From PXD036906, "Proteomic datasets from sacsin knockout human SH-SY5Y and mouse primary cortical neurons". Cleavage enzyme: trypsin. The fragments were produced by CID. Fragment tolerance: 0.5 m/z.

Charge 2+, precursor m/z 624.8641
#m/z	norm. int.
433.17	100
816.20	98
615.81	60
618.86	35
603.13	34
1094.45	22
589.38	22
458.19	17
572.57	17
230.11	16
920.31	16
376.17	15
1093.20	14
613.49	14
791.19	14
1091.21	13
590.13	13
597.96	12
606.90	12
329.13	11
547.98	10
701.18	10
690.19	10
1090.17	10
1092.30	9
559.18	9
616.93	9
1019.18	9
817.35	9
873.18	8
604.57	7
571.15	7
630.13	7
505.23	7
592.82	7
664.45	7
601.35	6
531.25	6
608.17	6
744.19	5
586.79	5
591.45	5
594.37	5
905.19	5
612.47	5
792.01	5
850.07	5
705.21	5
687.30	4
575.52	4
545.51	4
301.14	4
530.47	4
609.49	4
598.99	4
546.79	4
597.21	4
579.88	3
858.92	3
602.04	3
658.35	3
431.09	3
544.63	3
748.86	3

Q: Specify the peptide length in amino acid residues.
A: 8 residues.

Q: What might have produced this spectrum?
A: [+229.1629]-VETAADGK[+229.1629]
Est. probability: 0.99

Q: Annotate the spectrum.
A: 329.13 b1; 376.17 y1; 433.17 y2; 458.19 b2; 547.98 y3; 559.18 b3; 615.81 p-18^2+; 630.13 b4; 690.19 y5; 701.18 b5; 791.19 y6; 792.01 y6 isotope; 816.20 b6; 817.35 b6 isotope; 873.18 b7; 920.31 y7

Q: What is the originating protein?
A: General transcription factor IIE subunit 1 (Gtf2e1, Q9D0D5), residues 78 to 85 (not unique: other genes encoding it, 1).